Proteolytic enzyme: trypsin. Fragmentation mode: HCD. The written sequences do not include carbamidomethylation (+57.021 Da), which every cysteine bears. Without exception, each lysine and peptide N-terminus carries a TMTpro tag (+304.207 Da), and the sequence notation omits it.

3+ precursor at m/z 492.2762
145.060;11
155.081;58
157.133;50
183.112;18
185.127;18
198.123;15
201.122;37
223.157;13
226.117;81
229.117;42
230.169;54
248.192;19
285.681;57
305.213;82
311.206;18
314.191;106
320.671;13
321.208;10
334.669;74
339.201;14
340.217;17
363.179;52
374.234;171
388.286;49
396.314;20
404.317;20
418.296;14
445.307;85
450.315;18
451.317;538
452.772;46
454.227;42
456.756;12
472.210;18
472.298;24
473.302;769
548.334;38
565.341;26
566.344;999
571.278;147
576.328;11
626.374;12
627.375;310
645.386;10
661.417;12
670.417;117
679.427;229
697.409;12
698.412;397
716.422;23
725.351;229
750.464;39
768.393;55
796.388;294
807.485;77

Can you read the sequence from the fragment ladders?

The neutral mass of the precursor (m/z 492.2762, 3+) is 1473.807 Da.

The y-ion series, read from the C-terminus, with a start of 19.018 (water plus a proton):
y1 451.317: +432.299 = K(+304.21)
y2 566.344: +115.027 = D
y3 679.427: +113.083 = L/I
y4 750.464: +71.037 = A
y5 807.485: +57.021 = G
Subtract the last y ion from the whole peptide (MH+): 667.33 = an unassigned stretch

b series, N-terminal residue first, counted from a proton (1.007):
b1 472.210: +471.203 = S(+79.97) with the terminal +304.21
b2 571.278: +99.068 = V
b4 725.351: +154.073 = possibly G + P (order not shown)
b5 796.388: +71.037 = A
From the final b ion to the whole peptide (MH+ minus water): 660.42 = an unassigned stretch

Joining the ladders at b 571.278 and y 807.485: 97.06 = P

S(+79.97)VPGALDK matches; calculated mass 1473.809 Da. The ladders do not distinguish L from I.

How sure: near certain
Peak annotations: 451.32 [y1+], 566.34 [y2+], 679.43 [y3+], 340.22 [y3++], 750.46 [y4+], 807.49 [y5+], 452.77 [y6++], 472.21 [b1+], 571.28 [b2+], 725.35 [b4+], 796.39 [b5+], 548.33 [y2-H2O+], 661.42 [y3-H2O+], 473.30 [b2-H3PO4+], 627.38 [b4-H3PO4+], 698.41 [b5-H3PO4+], 768.39 [a5+], 155.08 [int PG], 157.13 [int AL-CO], 185.13 [int AL], 201.12 [int LD-CO], 226.12 [int PGA], 229.12 [int LD], 339.20 [int PGAL], 454.23 [int PGALD], 305.21 [whole tag]